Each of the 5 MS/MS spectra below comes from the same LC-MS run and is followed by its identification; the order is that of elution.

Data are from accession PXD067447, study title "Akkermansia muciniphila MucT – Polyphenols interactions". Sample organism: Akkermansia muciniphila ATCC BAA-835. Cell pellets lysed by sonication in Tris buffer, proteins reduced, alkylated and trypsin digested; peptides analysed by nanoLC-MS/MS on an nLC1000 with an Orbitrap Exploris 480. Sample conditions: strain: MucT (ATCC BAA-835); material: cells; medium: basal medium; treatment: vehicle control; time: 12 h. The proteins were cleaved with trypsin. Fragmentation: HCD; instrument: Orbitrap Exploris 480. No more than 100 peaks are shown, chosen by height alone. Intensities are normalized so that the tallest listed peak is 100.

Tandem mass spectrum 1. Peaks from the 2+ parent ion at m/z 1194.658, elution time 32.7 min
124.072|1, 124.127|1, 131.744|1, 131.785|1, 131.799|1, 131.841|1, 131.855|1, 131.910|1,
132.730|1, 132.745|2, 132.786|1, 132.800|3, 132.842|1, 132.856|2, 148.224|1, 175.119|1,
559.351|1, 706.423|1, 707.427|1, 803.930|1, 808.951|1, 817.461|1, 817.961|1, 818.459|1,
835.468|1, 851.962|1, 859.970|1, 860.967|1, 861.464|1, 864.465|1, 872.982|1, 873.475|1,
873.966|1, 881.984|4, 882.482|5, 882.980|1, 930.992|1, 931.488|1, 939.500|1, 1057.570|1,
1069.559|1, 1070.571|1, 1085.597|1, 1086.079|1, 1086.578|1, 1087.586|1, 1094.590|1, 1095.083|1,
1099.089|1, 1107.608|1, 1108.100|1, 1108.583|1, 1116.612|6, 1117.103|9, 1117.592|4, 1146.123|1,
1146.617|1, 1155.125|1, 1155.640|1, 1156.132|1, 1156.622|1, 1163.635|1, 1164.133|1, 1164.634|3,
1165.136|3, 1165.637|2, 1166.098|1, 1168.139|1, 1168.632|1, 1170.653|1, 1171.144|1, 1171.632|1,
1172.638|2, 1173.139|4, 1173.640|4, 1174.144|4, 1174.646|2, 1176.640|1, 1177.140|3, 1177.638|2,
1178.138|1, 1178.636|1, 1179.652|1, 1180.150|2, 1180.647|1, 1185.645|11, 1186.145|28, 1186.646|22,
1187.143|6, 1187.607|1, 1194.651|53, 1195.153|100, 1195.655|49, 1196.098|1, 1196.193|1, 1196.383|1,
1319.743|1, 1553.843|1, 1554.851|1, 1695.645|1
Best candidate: ALVQVDEASRSQLREFGLLTR
Assignment confidence: 90%
Could also be: nothing close
Peak annotations: y1 (175.119); y5 (559.351); y6 (706.423); y6 13C (707.427); y14-NH3²⁺ (808.951); y14²⁺ (817.461); y14²⁺ 13C (817.961); y14²⁺ 13C2 (818.459); y7 (835.468); y15-H2O²⁺ (872.982); y15-NH3²⁺ (873.475); y15²⁺ (881.984); y15²⁺ 13C (882.482); y15²⁺ 13C2 (882.980); y16-NH3²⁺ (930.992); y16-NH3²⁺ 13C (931.488); y16²⁺ (939.500); b10 (1069.559); b10 13C (1070.571); b20²⁺ (1107.608); b20²⁺ 13C (1108.100); precursor-H2O²⁺ (1185.645); precursor-NH3²⁺ (1186.145); precursor-NH3²⁺ 13C (1186.646); precursor-NH3²⁺ 13C2 (1187.143); precursor²⁺ (1194.651); precursor²⁺ 13C (1195.153); precursor²⁺ 13C2 (1195.655); y11 (1319.743); b14 (1553.843); b14 13C (1554.851)

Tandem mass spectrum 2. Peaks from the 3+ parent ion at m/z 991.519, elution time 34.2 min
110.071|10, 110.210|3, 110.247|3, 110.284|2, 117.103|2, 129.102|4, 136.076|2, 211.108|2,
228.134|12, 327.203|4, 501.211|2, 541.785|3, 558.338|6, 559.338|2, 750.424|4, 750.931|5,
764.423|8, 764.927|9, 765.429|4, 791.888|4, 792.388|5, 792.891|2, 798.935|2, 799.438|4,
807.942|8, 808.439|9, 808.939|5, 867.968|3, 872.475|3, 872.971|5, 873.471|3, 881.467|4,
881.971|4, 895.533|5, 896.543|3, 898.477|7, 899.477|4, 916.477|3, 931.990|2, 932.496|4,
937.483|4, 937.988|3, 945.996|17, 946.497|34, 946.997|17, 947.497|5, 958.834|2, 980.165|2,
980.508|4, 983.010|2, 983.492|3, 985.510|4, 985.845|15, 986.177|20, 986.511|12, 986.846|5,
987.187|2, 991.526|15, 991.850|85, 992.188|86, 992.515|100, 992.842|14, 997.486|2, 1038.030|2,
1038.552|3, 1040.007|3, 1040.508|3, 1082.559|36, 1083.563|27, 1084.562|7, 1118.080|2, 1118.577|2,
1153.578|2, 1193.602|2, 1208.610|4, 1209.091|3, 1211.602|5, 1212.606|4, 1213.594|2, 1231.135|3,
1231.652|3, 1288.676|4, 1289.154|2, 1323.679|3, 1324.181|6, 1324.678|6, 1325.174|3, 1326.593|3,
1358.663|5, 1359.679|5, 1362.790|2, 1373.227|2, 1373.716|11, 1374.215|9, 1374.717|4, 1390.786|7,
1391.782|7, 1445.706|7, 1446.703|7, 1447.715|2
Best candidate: VQVADLLRPNGNLHSFEPSPQDIAAAGR
Assignment confidence: 99%
Could also be: nothing close
Peak annotations: immonium H (110.071); b2-NH3 (211.108); b2 (228.134); b3 (327.203); internal HSFE (501.211); y11²⁺ (541.785); y6 (558.338); y6 13C (559.338); b14²⁺ (764.423); b14²⁺ 13C (764.927); b14²⁺ 13C2 (765.429); y15²⁺ (791.888); y15²⁺ 13C (792.388); y15²⁺ 13C2 (792.891); b15-H2O²⁺ (798.935); b15-NH3²⁺ (799.438); b15²⁺ (807.942); b15²⁺ 13C (808.439); b15²⁺ 13C2 (808.939); b16-H2O²⁺ (872.475); b16-NH3²⁺ (872.971); b16-NH3²⁺ 13C (873.471); b16²⁺ (881.467); b16²⁺ 13C (881.971); b8 (895.533); b8 13C (896.543); y9 (898.477); y9 13C (899.477); b17-NH3²⁺ (937.483); b17-NH3²⁺ 13C (937.988); b17²⁺ (945.996); b17²⁺ 13C (946.497); b17²⁺ 13C2 (946.997); b17²⁺ 13C3 (947.497); y10 (985.510); precursor-NH3³⁺ (985.845); precursor-NH3³⁺ 13C (986.177); precursor-NH3³⁺ 13C2 (986.511); precursor-NH3³⁺ 13C3 (986.846); b19²⁺ (1038.030); y11 (1082.559); y11 13C (1083.563); y11 13C2 (1084.562); y12-H2O (1193.602); y12 (1211.602); y12 13C (1212.606); y25²⁺ (1323.679); y25²⁺ 13C (1324.181); y25²⁺ 13C2 (1324.678); y25²⁺ 13C3 (1325.174); y13 (1358.663); a13 (1362.790); y26²⁺ (1373.227); b13 (1390.786); b13 13C (1391.782); y14 (1445.706); y14 13C (1446.703); y14 13C2 (1447.715)

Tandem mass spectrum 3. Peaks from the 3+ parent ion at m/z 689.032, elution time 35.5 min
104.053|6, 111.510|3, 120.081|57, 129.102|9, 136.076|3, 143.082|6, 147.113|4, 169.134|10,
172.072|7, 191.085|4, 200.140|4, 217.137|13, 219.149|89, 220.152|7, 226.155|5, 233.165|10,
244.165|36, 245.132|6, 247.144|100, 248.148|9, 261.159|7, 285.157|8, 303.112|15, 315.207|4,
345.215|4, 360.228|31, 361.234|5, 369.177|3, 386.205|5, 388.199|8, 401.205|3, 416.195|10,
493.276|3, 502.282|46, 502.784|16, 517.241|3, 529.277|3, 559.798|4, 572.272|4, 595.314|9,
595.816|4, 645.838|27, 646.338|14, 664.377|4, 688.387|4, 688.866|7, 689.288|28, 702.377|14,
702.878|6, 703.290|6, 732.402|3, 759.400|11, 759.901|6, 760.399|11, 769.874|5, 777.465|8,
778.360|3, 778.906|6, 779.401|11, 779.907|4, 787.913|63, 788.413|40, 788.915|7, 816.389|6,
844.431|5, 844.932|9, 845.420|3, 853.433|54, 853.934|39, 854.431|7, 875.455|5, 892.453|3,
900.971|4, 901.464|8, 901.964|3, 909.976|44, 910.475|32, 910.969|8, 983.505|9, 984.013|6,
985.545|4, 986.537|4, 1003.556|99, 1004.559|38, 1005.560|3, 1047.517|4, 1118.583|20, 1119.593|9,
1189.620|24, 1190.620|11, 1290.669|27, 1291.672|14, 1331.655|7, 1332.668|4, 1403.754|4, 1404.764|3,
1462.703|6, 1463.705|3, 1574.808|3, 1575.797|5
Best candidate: VFLMGNLTADPELRYTPK
Assignment confidence: 99%
Could also be: nothing close
Peak annotations: immonium M (104.053); immonium F (120.081); y1-H2O (129.102); immonium Y (136.076); y1 (147.113); internal GN (172.072); internal LM-CO (217.137); a2 (219.149); a2 13C (220.152); y2-H2O (226.155); internal FL-CO (233.165); y2 (244.165); internal LM (245.132); b2 (247.144); b2 13C (248.148); internal FL (261.159); internal GNL (285.157); internal MGN (303.112); y3 (345.215); b3 (360.228); b3 13C (361.234); internal GNLT (386.205); internal LTAD (401.205); internal LMGN (416.195); y8-H2O²⁺ (493.276); y8²⁺ (502.282); y8²⁺ 13C (502.784); y9²⁺ (559.798); y10²⁺ (595.314); y10²⁺ 13C (595.816); y11²⁺ (645.838); y11²⁺ 13C (646.338); y5 (664.377); y12²⁺ (702.377); y12²⁺ 13C (702.878); y13²⁺ (759.400); y13²⁺ 13C (759.901); internal PELRYT (760.399); y6 (777.465); y14-H2O²⁺ (778.906); b14²⁺ (779.401); b14²⁺ 13C (779.907); y14²⁺ (787.913); y14²⁺ 13C (788.413); y14²⁺ 13C2 (788.915); y15-H2O²⁺ (844.431); y15-H2O²⁺ 13C (844.932); y15²⁺ (853.433); y15²⁺ 13C (853.934); y15²⁺ 13C2 (854.431); y16-H2O²⁺ (900.971); y16-NH3²⁺ (901.464); y16-NH3²⁺ 13C (901.964); y16²⁺ (909.976); y16²⁺ 13C (910.475); y16²⁺ 13C2 (910.969); y17²⁺ (983.505); y17²⁺ 13C (984.013); y8-H2O (985.545); y8-NH3 (986.537); y8 (1003.556); y8 13C (1004.559); y8 13C2 (1005.560); y9 (1118.583); y9 13C (1119.593); y10 (1189.620); y10 13C (1190.620); y11 (1290.669); y11 13C (1291.672); y12 (1403.754); y12 13C (1404.764); y14 (1574.808)

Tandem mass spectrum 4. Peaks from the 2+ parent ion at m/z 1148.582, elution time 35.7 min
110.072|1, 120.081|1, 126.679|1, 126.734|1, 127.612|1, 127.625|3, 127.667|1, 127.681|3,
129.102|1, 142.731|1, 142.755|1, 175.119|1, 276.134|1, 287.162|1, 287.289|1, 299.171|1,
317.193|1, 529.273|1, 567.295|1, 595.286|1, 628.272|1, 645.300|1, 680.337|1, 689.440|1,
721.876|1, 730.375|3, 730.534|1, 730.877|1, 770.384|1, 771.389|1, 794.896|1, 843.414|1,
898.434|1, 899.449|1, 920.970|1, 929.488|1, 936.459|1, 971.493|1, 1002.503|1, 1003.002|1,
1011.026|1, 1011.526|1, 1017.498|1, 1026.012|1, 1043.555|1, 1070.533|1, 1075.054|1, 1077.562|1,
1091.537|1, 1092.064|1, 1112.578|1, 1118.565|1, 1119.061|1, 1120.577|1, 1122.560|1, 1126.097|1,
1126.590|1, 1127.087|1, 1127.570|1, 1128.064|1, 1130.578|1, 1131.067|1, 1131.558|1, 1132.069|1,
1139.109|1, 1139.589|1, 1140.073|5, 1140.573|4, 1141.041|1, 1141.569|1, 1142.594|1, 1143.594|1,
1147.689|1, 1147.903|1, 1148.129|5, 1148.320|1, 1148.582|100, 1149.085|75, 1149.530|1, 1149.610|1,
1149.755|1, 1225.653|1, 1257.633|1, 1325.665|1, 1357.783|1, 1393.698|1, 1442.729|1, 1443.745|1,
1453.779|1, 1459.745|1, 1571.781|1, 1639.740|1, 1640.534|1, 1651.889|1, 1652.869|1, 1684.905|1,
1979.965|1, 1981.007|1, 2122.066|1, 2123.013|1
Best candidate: FQYGVLEGQFRKYYAEAAR
Assignment confidence: 99%
Could also be: nothing close
Peak annotations: immonium F (120.081); y1 (175.119); b2 (276.134); y3 (317.193); a5 (567.295); b5 (595.286); y6 (680.337); y12²⁺ (730.375); y12²⁺ 13C (730.877); y13²⁺ (794.896); y7 (843.414); y16-NH3²⁺ (920.970); y16²⁺ (929.488); y8 (971.493); y17-NH3²⁺ (1002.503); y17-NH3²⁺ 13C (1003.002); y17²⁺ (1011.026); y17²⁺ 13C (1011.526); b17-NH3²⁺ (1017.498); b17²⁺ (1026.012); y18²⁺ (1075.054); precursor-H2O²⁺ (1139.589); precursor-NH3²⁺ (1140.073); precursor-NH3²⁺ 13C (1140.573); precursor²⁺ (1148.582); precursor²⁺ 13C (1149.085); y10-NH3 (1257.633); b11 (1325.665); y12-NH3 (1442.729); y12-NH3 13C (1443.745); b12 (1453.779); y12 (1459.745); y13-NH3 (1571.781); b16 (1979.965); b18 (2122.066)

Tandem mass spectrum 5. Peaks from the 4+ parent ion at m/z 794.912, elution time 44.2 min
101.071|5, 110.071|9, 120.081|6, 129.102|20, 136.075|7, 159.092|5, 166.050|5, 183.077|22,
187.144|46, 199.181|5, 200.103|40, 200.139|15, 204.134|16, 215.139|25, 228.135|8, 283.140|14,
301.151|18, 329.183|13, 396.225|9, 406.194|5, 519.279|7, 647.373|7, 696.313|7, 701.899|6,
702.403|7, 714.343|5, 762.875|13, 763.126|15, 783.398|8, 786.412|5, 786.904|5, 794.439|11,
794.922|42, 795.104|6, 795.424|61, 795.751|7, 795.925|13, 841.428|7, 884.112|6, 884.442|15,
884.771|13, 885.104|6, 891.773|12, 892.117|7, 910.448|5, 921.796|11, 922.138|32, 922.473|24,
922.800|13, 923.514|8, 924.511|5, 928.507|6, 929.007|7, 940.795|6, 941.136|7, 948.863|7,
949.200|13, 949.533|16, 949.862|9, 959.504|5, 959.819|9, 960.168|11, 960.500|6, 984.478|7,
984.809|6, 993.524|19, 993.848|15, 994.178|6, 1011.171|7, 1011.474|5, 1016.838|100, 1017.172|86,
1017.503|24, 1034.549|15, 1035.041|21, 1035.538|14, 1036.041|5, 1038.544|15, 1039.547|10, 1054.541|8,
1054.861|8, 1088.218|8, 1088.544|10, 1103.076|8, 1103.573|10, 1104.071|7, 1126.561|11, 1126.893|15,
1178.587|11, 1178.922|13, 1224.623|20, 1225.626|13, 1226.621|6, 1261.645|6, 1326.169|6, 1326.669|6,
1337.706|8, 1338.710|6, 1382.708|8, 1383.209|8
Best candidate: AQTIIENCVHPDYKNILWDYLKLSDGK
Assignment confidence: 99%
Could also be: nothing close
Peak annotations: immonium Q (101.071); immonium H (110.071); y1-H2O (129.102); immonium Y (136.075); immonium W (159.092); b2-NH3 (183.077); b2 (200.103); y2 (204.134); b3-H2O (283.140); b3 (301.151); b4-H2O (396.225); y4 (406.194); y5 (519.279); y6 (647.373); y22³⁺ (884.112); y22³⁺ 13C (884.442); y22³⁺ 13C2 (884.771); y22³⁺ 13C3 (885.104); y23³⁺ (921.796); y23³⁺ 13C (922.138); y23³⁺ 13C2 (922.473); y23³⁺ 13C3 (922.800); y8 (923.514); y8 13C (924.511); y15²⁺ (928.507); y15²⁺ 13C (929.007); y24³⁺ (959.504); y17²⁺ (1034.549); y17²⁺ 13C (1035.041); y17²⁺ 13C2 (1035.538); y17²⁺ 13C3 (1036.041); y9 (1038.544); y9 13C (1039.547); y18²⁺ (1103.076); y18²⁺ 13C (1103.573); y18²⁺ 13C2 (1104.071); y10 (1224.623); y10 13C (1225.626); y10 13C2 (1226.621); y11 (1337.706); y11 13C (1338.710)